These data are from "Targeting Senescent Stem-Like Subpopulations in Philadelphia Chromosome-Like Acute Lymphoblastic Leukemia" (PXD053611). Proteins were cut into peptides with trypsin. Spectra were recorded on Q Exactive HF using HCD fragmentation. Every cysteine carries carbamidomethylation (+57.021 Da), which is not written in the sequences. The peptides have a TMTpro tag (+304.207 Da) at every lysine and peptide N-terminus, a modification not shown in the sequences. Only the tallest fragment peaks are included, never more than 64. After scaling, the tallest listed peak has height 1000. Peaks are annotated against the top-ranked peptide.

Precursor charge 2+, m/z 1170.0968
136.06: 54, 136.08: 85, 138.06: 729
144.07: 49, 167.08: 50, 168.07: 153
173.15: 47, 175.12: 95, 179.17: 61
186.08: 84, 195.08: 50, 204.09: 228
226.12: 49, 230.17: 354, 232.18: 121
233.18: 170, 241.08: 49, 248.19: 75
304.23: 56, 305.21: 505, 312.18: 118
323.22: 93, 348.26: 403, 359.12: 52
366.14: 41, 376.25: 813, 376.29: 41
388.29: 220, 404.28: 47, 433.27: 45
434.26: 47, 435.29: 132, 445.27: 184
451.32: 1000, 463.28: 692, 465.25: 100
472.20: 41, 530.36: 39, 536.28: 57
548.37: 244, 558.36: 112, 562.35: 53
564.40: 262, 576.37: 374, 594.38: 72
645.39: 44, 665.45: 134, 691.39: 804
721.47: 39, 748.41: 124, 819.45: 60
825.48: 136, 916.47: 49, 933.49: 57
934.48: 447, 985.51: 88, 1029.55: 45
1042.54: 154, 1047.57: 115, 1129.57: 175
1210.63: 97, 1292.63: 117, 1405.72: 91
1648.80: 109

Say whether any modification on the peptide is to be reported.
Yes, record deamidation on N4.

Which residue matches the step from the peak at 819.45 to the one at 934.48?
Measured gap 115.03 versus residue mass 115.03: a match to aspartate (D).

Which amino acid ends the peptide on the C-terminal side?
Residue: lysine (K).

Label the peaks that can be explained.
451.32 -> y1 +K; 564.40 -> y2 +L; 665.45 -> y3 +T; 825.48 -> y4 +C; 985.51 -> y5 +C; 1042.54 -> y6 +G; 1129.57 -> y7 +S; 1292.63 -> y8 +Y; 1405.72 -> y9 +I; 1648.80 -> y12 +GAD; 376.25 -> b1 +A; 463.28 -> b2 +S; 576.37 -> b3 +L; 691.39 -> b4 +N(+0.98); 748.41 -> b5 +G; 819.45 -> b6 +A; 934.48 -> b7 +D; 1047.57 -> b8 +I; 1210.63 -> b9 +Y; 445.27 -> b2-H2O; 558.36 -> b3-H2O; 916.47 -> b7-H2O; 1029.55 -> b8-H2O; 348.26 -> a1; 435.29 -> a2; 548.37 -> a3; 359.12 -> internal N(+0.98)GAD; 136.08 -> Imm-Y; 305.21 -> intact tag

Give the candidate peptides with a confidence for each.
ASLN(+0.98)GADIYSGCCTLK
Assignment confidence: firm